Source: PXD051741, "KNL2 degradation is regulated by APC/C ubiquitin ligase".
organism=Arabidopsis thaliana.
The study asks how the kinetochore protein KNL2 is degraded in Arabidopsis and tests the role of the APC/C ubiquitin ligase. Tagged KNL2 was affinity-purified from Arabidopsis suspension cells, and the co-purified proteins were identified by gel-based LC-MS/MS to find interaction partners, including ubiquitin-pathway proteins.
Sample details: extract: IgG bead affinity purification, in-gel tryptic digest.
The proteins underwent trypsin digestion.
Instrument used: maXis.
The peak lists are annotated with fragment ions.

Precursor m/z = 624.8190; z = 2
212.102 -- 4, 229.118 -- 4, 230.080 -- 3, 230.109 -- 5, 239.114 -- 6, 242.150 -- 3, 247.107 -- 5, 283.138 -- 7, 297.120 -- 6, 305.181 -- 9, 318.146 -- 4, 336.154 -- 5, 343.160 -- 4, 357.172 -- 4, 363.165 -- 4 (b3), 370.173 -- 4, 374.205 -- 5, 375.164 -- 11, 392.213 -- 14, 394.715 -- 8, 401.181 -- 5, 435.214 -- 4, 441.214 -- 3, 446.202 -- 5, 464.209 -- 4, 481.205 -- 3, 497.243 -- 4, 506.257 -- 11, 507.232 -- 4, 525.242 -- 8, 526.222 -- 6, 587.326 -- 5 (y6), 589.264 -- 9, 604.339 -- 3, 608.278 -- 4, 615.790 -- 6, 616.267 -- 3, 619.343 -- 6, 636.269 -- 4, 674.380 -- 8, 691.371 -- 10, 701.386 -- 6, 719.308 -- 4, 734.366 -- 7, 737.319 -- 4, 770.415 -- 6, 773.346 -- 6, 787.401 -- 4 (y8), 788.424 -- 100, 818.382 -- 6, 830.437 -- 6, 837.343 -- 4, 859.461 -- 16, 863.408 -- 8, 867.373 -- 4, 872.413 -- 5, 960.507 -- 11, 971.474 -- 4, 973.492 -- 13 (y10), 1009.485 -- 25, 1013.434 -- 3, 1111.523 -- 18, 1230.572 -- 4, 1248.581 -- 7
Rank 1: FQSVEAAAAAQR
Confidence: 0.90
Other candidates: none
Modifications: none
Chemical formula: C53H85N17O18
Precursor error: -1.9 ppm
Explained intensity: 5%
Bond coverage: 4 of 11
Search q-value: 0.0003